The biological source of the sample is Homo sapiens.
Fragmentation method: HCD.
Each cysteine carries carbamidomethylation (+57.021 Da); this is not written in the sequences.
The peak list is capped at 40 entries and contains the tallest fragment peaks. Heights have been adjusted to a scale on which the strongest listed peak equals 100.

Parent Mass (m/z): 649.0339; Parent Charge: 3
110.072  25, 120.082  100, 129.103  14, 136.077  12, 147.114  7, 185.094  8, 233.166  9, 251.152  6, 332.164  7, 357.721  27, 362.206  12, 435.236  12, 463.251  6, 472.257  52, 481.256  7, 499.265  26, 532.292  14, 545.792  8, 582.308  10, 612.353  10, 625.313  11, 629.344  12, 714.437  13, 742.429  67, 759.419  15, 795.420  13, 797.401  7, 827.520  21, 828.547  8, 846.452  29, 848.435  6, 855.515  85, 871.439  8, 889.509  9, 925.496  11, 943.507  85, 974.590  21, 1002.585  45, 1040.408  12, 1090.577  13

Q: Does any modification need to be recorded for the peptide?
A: The answer is no.

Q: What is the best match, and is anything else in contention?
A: FIRDPILFPSFIHSQK
Reliability: secure, 99%
Other possibilities: none

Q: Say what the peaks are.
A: {"110.07": "immonium H", "120.08": "immonium F", "129.10": "y1-H2O", "147.11": "y1", "185.09": "internal-PS", "233.17": "a2", "251.15": "internal-IH", "332.16": "internal-FPS", "362.21": "y3", "463.25": "y8-H2O(2+)", "472.26": "y8(2+)", "481.26": "y4-H2O", "499.27": "y4", "532.29": "b4", "545.79": "y9(2+)", "582.31": "internal-PSFIH", "612.35": "y5", "629.34": "b5", "714.44": "a6", "742.43": "b6", "759.42": "y6", "827.52": "a7", "846.45": "y7", "855.52": "b7", "925.50": "y8-H2O", "943.51": "y8", "974.59": "a8", "1002.59": "b8", "1090.58": "y9"}

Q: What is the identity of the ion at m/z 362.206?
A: The peak at m/z 362.206 is y3: the last 3 residues (SQK), charge 1+.

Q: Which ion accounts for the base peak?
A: The ion observed at m/z 120.082 is immonium F. It represents the immonium ion of phenylalanine.

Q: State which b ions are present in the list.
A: b4, b5, b6, b7 and b8.

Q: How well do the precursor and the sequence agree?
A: Since the calculated m/z is 649.0280, the error works out to +9.1 ppm.